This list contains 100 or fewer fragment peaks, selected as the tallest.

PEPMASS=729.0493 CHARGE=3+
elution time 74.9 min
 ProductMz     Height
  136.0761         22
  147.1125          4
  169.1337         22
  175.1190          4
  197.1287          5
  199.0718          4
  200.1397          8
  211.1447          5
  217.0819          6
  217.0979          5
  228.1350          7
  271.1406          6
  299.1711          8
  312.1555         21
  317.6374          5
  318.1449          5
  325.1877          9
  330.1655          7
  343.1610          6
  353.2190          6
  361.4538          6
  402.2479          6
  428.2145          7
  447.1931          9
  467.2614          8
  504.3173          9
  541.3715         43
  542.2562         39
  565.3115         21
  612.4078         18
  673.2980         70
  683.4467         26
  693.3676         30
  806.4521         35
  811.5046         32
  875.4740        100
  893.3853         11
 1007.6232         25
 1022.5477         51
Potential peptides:
- (+57.02)-VAAENMYGVGEPVQAAPIIAK - 0.75
Observed mass: 2184.126 Da
Peak identities:
y1 +K 147.11
y5 541.37
y6 +A 612.41
y7 +A 683.45
y8 +Q 811.50
y10 +PV 1007.62
y10++ 504.32
b2 +(+57.02)-VA 228.14
b3 +A 299.17
b4 +E 428.21
b5 +N 542.26
b6 +M 673.30
b8 +YG 893.39
a2 200.14
internal PV-CO 169.13
internal PV 197.13
internal PI 211.14
internal QAA 271.14
internal PVQ 325.19
internal GVGE 343.16
internal AAPI 353.22
internal PVQAA 467.26
immonium Y 136.08

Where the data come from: organism=Mus musculus. Protease used: trypsin. Recorded on Q Exactive.